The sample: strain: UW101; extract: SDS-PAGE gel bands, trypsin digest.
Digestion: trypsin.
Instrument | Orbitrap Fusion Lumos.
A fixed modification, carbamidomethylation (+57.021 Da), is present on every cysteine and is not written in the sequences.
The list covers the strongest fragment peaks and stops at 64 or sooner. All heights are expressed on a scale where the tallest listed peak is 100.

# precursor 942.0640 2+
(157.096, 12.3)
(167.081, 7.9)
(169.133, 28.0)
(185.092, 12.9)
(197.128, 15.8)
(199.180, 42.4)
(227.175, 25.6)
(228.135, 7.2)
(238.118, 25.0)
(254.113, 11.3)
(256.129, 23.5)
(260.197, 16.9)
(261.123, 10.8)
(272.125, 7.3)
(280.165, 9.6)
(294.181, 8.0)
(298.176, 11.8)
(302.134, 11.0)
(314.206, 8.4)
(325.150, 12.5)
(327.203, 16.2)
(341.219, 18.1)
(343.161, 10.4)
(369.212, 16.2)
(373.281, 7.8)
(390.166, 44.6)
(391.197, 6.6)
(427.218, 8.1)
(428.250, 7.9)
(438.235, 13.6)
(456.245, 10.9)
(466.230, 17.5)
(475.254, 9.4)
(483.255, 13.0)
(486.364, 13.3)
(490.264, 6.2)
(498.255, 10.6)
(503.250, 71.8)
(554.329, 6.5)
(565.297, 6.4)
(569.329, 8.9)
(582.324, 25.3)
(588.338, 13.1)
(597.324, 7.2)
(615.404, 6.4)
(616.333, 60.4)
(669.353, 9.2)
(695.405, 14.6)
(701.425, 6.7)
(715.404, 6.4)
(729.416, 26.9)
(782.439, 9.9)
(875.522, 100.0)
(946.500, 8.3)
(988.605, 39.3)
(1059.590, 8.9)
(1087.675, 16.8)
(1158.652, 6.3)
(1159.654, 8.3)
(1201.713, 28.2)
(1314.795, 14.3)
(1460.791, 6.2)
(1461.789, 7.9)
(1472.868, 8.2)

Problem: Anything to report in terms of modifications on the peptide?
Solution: No, nothing to report.

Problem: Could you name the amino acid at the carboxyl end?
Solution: Lysine [K].

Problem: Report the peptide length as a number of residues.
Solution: Residues: 17.

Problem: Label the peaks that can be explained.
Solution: y_2+ +IK at 260.197; y_3+ +I at 373.281; y_4+ +L at 486.364; y_5+ +E at 615.404; y_7+ +PY at 875.522; y_8+ +I at 988.605; y_9+ +V at 1087.675; y_10+ +N at 1201.713; y_11+ +L at 1314.795; y_13+ +SA at 1472.868; b_2+ +IL at 227.175; b_3+ +S at 314.206; b_6+ +PSA at 569.329; a_2+ at 199.180; internal PSA-H2O at 238.118; internal SPS-H2O at 254.113; internal PSA at 256.129; internal SPS at 272.125; internal LSP-H2O at 280.165; internal LSP at 298.176; internal LNV at 327.203; internal SPSA at 343.161; internal PSAL at 369.212; internal PYE at 390.166; internal PSALN at 483.255; internal IPYE at 503.250; internal PSALNV at 582.324; internal PYELI at 616.333; internal PYELII at 729.416

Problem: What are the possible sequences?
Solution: ILSPSALNVIPYELIIK
ID confidence: 99%
Also possible: nothing close

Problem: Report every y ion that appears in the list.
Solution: y2, y3, y4, y5, y7, y8, y9, y10, y11 and y13.